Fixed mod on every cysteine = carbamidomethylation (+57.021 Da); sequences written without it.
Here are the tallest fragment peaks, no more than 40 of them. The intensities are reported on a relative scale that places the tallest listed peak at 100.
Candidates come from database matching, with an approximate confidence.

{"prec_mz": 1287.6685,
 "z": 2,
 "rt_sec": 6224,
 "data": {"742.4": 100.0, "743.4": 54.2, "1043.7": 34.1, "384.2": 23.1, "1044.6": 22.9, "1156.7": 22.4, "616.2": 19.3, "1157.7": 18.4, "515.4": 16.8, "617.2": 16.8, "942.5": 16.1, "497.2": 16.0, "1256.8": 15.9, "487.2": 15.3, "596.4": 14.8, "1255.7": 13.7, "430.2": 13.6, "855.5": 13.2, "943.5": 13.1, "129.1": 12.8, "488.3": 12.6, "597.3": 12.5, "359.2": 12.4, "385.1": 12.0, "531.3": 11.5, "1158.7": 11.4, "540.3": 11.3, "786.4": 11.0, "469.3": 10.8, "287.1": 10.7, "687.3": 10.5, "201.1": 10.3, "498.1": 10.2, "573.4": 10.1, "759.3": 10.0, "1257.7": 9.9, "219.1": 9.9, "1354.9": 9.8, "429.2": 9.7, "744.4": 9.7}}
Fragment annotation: 742.4 y7; 743.4 y7 isotope; 1043.7 y10; 1044.6 y10 isotope; 1156.7 y11; 1157.7 y11 isotope; 515.4 b6-H2O; 942.5 y9; 1255.7 y12; 855.5 y8; 129.1 y1-H2O; 359.2 y3; 531.3 y5; 786.4 b9-H2O; 287.1 b3-NH3; 219.1 a2; 1354.9 y13
Ranking:
* VFGTGAEAASEAEVVITSLPNGDIVK (good)
Molecular formula: C113H184N28O40
Mass error: -0.0 ppm
Bonds covered: 9 of 25
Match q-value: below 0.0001
Protein: 3-hydroxyisobutyrate dehydrogenase (mmsB, A0QSJ0)
Organism: Mycolicibacterium smegmatis
Observed mass: 2573.322 Da

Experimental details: The sample was obtained from Mycolicibacterium smegmatis. Sample conditions: material: whole cells; medium: Middlebrook 7H9; time: mid-exponential phase (OD600 0.8); genotype: nagA deletion mutant. The protease here was trypsin. Instrument = Orbitrap Fusion. Expect fragment mass errors of up to 0.5 m/z.